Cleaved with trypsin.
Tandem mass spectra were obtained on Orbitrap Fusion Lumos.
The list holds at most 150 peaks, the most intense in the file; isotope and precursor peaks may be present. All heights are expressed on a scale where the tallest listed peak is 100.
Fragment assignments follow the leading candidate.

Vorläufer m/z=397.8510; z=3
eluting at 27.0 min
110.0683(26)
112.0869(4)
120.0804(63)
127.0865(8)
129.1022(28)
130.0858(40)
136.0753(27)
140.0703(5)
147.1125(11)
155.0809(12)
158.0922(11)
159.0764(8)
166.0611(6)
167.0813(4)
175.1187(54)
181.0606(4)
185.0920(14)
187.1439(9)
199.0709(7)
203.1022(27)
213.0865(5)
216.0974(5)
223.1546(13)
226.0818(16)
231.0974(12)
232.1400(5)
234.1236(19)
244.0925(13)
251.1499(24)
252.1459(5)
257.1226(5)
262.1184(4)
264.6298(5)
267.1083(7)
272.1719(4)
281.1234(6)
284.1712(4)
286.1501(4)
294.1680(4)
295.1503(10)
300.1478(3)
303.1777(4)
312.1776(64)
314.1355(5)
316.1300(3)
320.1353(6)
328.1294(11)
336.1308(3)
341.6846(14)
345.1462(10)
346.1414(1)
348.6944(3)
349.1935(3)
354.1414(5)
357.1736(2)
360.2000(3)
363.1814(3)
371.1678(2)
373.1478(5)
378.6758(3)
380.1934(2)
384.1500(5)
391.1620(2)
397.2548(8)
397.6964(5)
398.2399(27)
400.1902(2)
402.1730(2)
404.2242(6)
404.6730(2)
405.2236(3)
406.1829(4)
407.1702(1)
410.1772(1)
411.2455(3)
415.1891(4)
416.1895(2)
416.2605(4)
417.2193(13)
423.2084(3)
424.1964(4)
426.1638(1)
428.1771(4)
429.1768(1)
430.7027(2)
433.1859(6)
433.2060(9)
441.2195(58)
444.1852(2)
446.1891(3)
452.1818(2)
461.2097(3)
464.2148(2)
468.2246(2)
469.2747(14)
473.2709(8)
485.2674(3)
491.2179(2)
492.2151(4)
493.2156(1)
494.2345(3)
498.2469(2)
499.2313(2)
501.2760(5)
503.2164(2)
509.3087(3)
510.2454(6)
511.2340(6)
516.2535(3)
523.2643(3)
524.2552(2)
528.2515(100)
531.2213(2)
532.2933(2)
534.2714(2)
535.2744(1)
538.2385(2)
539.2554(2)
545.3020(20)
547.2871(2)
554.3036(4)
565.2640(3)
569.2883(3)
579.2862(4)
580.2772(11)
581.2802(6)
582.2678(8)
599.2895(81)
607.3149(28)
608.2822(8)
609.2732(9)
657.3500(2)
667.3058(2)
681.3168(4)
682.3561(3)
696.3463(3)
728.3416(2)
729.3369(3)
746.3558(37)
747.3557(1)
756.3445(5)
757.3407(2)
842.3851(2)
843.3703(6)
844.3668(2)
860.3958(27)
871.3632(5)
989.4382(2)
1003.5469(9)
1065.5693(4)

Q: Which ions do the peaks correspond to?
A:
- y1+ +R, 175.1187
- y2+ +H, 312.1776
- y3+ +E, 441.2195
- y4+ +S, 528.2515
- y4++, 264.6298
- y5+ +A, 599.2895
- y5++, 300.1478
- y6+ +F, 746.3558
- y7+ +N, 860.3958
- y7++, 430.7027
- y8+ +E, 989.4382
- b2+ +TT, 203.1022
- b4+ +EN, 446.1891
- y1-NH3+, 158.0922
- y2-H2O+, 294.1680
- y2-NH3+, 295.1503
- y3-H2O+, 423.2084
- y3-NH3+, 424.1964
- y4-H2O+, 510.2454
- y5-NH3+, 582.2678
- y6-H2O+, 728.3416
- y6-NH3+, 729.3369
- y7-H2O+, 842.3851
- y7-NH3+, 843.3703
- b2-H2O+, 185.0920
- b3-H2O+, 314.1355
- b4-H2O+, 428.1771
- internal AS, 159.0764
- internal TE-H2O, 213.0865
- internal EN-CO, 216.0974
- internal EN-H2O, 226.0818
- internal TE, 231.0974
- internal NF-CO, 234.1236
- internal EN, 244.0925
- internal NF, 262.1184
- internal EH, 267.1083
- internal SEH-H2O, 336.1308
- internal SEH, 354.1414
- internal ENF-H2O, 373.1478
- internal ENF, 391.1620
- imm(R-NH3), 112.0869
- imm(F), 120.0804
- b4-H2O+ 13C, 429.1768
- y6+ 13C, 747.3557
- y7-NH3+ 13C, 844.3668

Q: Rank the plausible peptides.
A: TTENFASEHR (0.99)

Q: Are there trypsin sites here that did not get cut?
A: Count: 0.

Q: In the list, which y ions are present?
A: y1, y2, y3, y4, y5, y6, y7 and y8.

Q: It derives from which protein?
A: Aminopeptidase (g.39303, A0A1B6FHQ9, Cuerna arida), residues 906 to 915.